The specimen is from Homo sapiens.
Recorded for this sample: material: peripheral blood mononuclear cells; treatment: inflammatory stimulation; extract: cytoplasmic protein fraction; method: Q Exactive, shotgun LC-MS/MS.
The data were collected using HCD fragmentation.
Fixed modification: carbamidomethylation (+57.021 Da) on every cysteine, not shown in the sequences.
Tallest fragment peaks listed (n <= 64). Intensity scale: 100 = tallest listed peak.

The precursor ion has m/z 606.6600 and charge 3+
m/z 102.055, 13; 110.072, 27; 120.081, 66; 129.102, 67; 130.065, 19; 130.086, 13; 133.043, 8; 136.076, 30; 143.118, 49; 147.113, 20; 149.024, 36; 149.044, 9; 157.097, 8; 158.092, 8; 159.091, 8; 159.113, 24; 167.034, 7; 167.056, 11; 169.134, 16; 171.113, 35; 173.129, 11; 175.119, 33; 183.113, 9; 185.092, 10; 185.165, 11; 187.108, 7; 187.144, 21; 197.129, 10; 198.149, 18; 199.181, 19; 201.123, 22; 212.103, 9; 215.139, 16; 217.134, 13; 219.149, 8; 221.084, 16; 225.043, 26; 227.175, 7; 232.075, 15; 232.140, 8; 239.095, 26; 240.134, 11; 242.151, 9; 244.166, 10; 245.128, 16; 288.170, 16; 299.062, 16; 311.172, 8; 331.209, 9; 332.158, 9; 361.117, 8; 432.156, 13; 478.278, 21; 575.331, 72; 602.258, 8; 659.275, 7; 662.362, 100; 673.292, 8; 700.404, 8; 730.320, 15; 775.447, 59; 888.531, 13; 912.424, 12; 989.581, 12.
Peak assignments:
175.119 y1 +R
232.140 y2 +G
331.209 y3 +V
478.278 y4 +F
575.331 y5 +P
288.170 y5(2+)
662.362 y6 +S
775.447 y7 +I
888.531 y8 +L
989.581 y9 +T
171.113 b2 +AV
242.151 b3 +A
602.258 b6 +CAE
673.292 b7 +A
730.320 b8 +G
158.092 y1-NH3
912.424 b10-H2O
143.118 a2
129.102 int GV-CO
157.097 int GV
173.129 int VT-CO
183.113 int VT-H2O
185.092 int SP
187.144 int TL-CO
197.129 int TL-H2O
199.181 int LI-CO
201.123 int VT
215.139 int TL
217.134 int PF-CO
227.175 int LI
232.075 int AC
245.128 int PF
332.158 int SPF
361.117 int CAE
432.156 int ACAE
102.055 immonium E
120.081 immonium F
133.043 immonium C(cam)
Rank 1: AVACAEAGVTLISPFVGR
How sure: very high
Modifications: only the fixed ones; Molecular formula: C80H132N22O24S; Bond coverage: 14 of 17; From protein: Transaldolase (TALDO1, P37837); Residues: 175-192; Taxon: Homo sapiens; Residues the ladder does not order: A1-V2, C4-E6